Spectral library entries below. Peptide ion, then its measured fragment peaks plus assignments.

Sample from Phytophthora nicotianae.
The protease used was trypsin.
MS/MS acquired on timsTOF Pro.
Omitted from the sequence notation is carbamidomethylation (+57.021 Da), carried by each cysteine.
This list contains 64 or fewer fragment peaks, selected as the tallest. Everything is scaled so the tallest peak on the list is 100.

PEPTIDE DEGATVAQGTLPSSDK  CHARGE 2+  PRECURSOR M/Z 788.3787
    279.134: I = 3
    302.099: I = 4 b3
    373.131: I = 3 b4
    403.136: I = 3
    411.155: I = 3
    437.192: I = 4
    456.175: I = 7 b5-H2O
    474.188: I = 11 b5
    510.217: I = 4
    512.215: I = 3
    513.314: I = 9
    533.257: I = 31 y5
    543.235: I = 3
    555.240: I = 27 b6-H2O
    573.257: I = 15 b6
    575.264: I = 3
    584.357: I = 4
    602.319: I = 6 y12(2+)
    616.295: I = 3 a7
    626.276: I = 9 b7-H2O
    644.288: I = 17 b7
    646.336: I = 21 y6
    661.263: I = 3
    665.313: I = 3
    678.307: I = 3
    685.308: I = 3
    685.399: I = 8
    689.274: I = 3
    695.347: I = 4
    727.328: I = 6
    747.386: I = 6 y7
    772.346: I = 11 b8
    775.773: I = 4
    779.375: I = 6 precursor-H2O(2+)
    804.416: I = 42 y8
    816.437: I = 5
    829.360: I = 6 b9
    858.672: I = 3
    871.414: I = 3
    874.510: I = 3
    915.438: I = 3 y9-NH3
    918.497: I = 5
    930.419: I = 7 b10
    932.463: I = 19 y9
    994.401: I = 3
    1003.507: I = 66 y10
    1007.471: I = 4
    1011.491: I = 3
    1025.500: I = 7 b11-H2O
    1026.444: I = 3
    1043.509: I = 5 b11
    1055.526: I = 4
    1085.557: I = 4 y11-NH3
    1102.578: I = 8 y11
    1134.589: I = 4
    1190.639: I = 3
    1203.618: I = 7 y12
    1260.632: I = 12
    1313.677: I = 5 y14-H2O
    1331.687: I = 4 y14
    1456.703: I = 5
    1558.746: I = 34
    1575.756: I = 100 precursor
    1578.756: I = 68
Confidence: confident

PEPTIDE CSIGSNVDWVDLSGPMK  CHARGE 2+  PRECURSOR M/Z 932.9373
    343.143: I = 1 b3-H2O
    361.158: I = 2 b3
    487.203: I = 1 b5-H2O
    519.265: I = 2 y5
    619.252: I = 1 b6
    632.344: I = 2 y6
    700.316: I = 1 b7-H2O
    701.298: I = 3 b7-NH3
    718.323: I = 4 b7
    747.373: I = 5 y7
    833.347: I = 2 b8
    846.444: I = 3 y8
    1032.523: I = 3 y9
    1147.549: I = 8 y10
    1246.624: I = 2 y11
    1360.682: I = 1 y12
    1504.720: I = 2 y14
    1617.801: I = 8 y15
    1829.829: I = 3
    1846.847: I = 13
    1864.862: I = 100 precursor
    1867.868: I = 7
Confidence: confident

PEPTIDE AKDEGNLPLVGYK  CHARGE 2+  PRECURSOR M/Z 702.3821
    367.200: I = 1 y3
    676.406: I = 7 y6
    693.348: I = 1
    710.335: I = 1
    728.366: I = 2 b7
    789.492: I = 2 y7
    903.539: I = 2 y8
    960.553: I = 2 y9
    1037.568: I = 2 b10
    1089.601: I = 2 y10
    1204.627: I = 7 y11
    1299.649: I = 1
    1332.720: I = 5 y12
    1386.717: I = 3
    1403.760: I = 100 precursor
Confidence: confident

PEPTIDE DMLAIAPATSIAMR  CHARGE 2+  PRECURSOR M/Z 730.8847
    247.075: I = 4 b2
    298.211: I = 1
    344.166: I = 2
    360.161: I = 15 b3
    369.250: I = 1 int. LAIA
    403.197: I = 1
    413.224: I = 1
    423.730: I = 2 y8(2+)
    431.198: I = 30 b4
    473.246: I = 2
    484.287: I = 1
    498.284: I = 1
    502.238: I = 10
    515.791: I = 1 y10(2+)
    516.288: I = 3 a5
    544.284: I = 17 b5
    573.263: I = 3
    576.793: I = 1
    577.309: I = 5 y5
    579.847: I = 1
    587.330: I = 6 a6
    615.323: I = 16 b6
    617.321: I = 1
    617.845: I = 1
    627.224: I = 1
    645.345: I = 2
    665.329: I = 1
    678.356: I = 5 y6
    691.249: I = 1
    709.312: I = 2
    716.350: I = 1
    749.412: I = 3 y7
    751.399: I = 1
    755.381: I = 1
    783.416: I = 1 b8
    801.654: I = 1
    804.449: I = 2
    846.456: I = 100 y8
    855.429: I = 1
    873.434: I = 1
    877.496: I = 1
    917.494: I = 81 y9
    949.392: I = 1
    960.528: I = 1
    981.500: I = 1
    997.508: I = 2
    1030.576: I = 40 y10
    1101.618: I = 23 y11
    1136.687: I = 1
    1197.678: I = 3 y12-NH3
    1214.701: I = 2 y12
    1217.726: I = 2
    1357.781: I = 1
    1382.634: I = 2
    1442.767: I = 4
    1445.673: I = 3
    1459.722: I = 4
    1462.804: I = 4
    1490.750: I = 2
    2209.071: I = 2
Confidence: confident

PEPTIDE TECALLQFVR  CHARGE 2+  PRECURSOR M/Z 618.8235
    290.085: I = 2
    300.117: I = 4
    343.127: I = 2
    345.162: I = 5 int. CAL
    358.197: I = 3
    371.158: I = 7
    390.143: I = 2
    391.128: I = 9 b3
    398.241: I = 3
    416.234: I = 5
    421.259: I = 13 y3
    429.189: I = 3
    444.223: I = 5
    455.313: I = 2
    462.170: I = 10 b4
    471.251: I = 2
    529.257: I = 2
    532.289: I = 3 y4-NH3
    543.315: I = 10
    547.254: I = 2 a5
    549.316: I = 38 y4
    557.244: I = 8 b5-H2O
    575.252: I = 12 b5
    585.334: I = 2
    586.321: I = 4
    588.297: I = 2
    592.301: I = 3
    601.304: I = 2
    612.381: I = 2
    645.381: I = 3 y5-NH3
    662.402: I = 73 y5
    670.318: I = 3 b6-H2O
    672.344: I = 3
    683.421: I = 4
    688.339: I = 7 b6
    697.417: I = 2
    703.293: I = 2
    705.368: I = 2
    758.482: I = 2
    775.486: I = 61 y6
    785.445: I = 6
    795.477: I = 44
    797.508: I = 3
    798.381: I = 3 b7-H2O
    816.422: I = 3
    824.395: I = 5
    835.427: I = 4
    846.523: I = 70 y7
    867.445: I = 2
    871.439: I = 2
    958.549: I = 3
    963.488: I = 4
    988.544: I = 7
    989.533: I = 2 y8-NH3
    1006.558: I = 100 y8
    1013.558: I = 14
    1038.573: I = 13
    1079.549: I = 5
    1126.652: I = 2
    1135.609: I = 6 y9
    1137.646: I = 10
    1218.627: I = 16
    1237.667: I = 23
    1695.775: I = 2
Confidence: confident